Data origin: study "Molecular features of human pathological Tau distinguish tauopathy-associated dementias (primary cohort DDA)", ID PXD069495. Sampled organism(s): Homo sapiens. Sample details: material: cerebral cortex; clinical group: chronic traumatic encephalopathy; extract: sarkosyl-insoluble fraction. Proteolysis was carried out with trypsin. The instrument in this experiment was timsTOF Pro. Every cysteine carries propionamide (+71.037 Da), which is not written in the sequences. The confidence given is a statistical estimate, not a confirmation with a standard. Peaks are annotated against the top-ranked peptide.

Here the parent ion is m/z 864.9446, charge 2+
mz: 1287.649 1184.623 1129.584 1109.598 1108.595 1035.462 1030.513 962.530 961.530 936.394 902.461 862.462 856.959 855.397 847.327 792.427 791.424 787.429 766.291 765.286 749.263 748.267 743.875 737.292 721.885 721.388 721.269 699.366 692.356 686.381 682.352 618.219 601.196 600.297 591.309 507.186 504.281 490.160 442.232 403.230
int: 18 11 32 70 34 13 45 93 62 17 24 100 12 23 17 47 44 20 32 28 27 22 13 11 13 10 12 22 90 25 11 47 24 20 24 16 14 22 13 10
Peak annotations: {"y6": 686.38, "y7 +T": 787.43, "y8 +D": 902.46, "y9 +Q": 1030.51, "y10 +V": 1129.58, "y12 +SA": 1287.65, "y14(2+) +AQ": 743.88, "b4": 442.23, "b6 +SA": 600.30, "b7 +V": 699.37}
First choice: LEAQSAVQDTPDIVSR 0.90
Modified residues: none | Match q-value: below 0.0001 | Order taken from the database: L1-E2, A3-Q4, S5-A6, P11-R16